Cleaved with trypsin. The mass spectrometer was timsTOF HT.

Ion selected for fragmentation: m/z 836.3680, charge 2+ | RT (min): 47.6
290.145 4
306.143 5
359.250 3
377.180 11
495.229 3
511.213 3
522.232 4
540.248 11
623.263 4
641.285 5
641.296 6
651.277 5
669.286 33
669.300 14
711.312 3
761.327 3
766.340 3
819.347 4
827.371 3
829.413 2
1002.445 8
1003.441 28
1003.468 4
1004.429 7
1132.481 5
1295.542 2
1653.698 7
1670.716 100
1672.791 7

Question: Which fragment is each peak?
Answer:
290.145: y2 +DR
819.347: y7
1003.441: y9 +PS
1132.481: y10 +E
1295.542: y11 +Y
306.143: b3 +TGF
377.180: b4 +A
540.248: b5 +Y
669.286: b6 +E
766.340: b7 +P
522.232: b5-H2O
651.277: b6-H2O
641.296: a6
827.371: parent-H2O(2+)

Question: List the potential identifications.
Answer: TGFAYEPSPTSN[Deamidated]EDR
ID confidence: probable, 90%